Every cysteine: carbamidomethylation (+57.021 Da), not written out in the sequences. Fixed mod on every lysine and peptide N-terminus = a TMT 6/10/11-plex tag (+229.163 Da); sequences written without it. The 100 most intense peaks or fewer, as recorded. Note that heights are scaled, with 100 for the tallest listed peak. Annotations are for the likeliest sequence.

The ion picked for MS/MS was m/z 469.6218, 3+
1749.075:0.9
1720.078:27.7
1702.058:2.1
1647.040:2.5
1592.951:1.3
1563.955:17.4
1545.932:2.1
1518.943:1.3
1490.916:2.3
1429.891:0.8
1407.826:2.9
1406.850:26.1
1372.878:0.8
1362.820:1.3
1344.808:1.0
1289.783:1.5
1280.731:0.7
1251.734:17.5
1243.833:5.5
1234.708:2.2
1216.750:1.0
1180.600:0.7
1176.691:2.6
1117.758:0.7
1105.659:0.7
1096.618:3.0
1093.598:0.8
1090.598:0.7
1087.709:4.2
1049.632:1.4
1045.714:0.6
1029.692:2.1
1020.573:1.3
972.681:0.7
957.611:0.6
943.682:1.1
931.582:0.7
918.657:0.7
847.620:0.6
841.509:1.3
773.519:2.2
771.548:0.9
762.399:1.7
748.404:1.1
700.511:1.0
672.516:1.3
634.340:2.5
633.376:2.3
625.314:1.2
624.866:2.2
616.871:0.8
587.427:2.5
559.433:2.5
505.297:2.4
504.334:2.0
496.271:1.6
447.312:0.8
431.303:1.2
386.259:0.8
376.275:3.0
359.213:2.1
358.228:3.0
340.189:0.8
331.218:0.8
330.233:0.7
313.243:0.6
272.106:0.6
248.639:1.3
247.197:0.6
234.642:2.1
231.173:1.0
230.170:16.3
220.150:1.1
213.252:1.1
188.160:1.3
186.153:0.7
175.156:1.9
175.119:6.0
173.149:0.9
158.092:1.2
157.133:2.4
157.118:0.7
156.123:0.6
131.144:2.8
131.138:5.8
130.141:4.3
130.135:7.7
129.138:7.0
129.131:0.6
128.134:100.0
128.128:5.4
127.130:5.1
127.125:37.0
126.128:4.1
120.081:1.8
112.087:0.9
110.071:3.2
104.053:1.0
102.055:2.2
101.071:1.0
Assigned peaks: 175.119 = y1 +R | 773.519 = y4 +QIK | 1049.632 = y6 +FE | 358.228 = b1 +Q | 505.297 = b2 +F | 634.340 = b3 +E | 762.399 = b4 +Q | 616.871 = b6++ +IK | 158.092 = y1-NH3 | 330.233 = a1 | 1406.850 = p | 101.071 = imm Q | 102.055 = imm E | 112.087 = imm R-NH3 | 120.081 = imm F | 230.170 = whole tag | 126.128 = reporter ion | 127.125 = reporter ion | 127.130 = reporter ion | 128.128 = reporter ion | 128.134 = reporter ion | 129.131 = reporter ion | 129.138 = reporter ion | 130.135 = reporter ion | 130.141 = reporter ion | 131.138 = reporter ion | 131.144 = reporter ion | 231.173 = whole tag M+1
Suggested sequence: QFEQIKR
Match confidence: 0.90
Competing matches: -
Chemical formula: C58[13C]8H109N15[15N]2O16; Error: -0.8 ppm; Share of listed intensity explained: 60%; Bonds covered: 5 of 6; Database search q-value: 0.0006; Neutral mass: 1405.844 Da

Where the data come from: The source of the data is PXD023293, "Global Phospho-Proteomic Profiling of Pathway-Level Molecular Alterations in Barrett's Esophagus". Species of origin: Homo sapiens. The sample: material: esophageal biopsy; multiplexed: Barrett's esophagus, paired adjacent normal and non-Barrett's control biopsies. Enzyme used for proteolysis: trypsin. Instrument used: Q Exactive HF-X. Processing: isotope clusters collapsed and converted to charge 1; other peaks left as measured.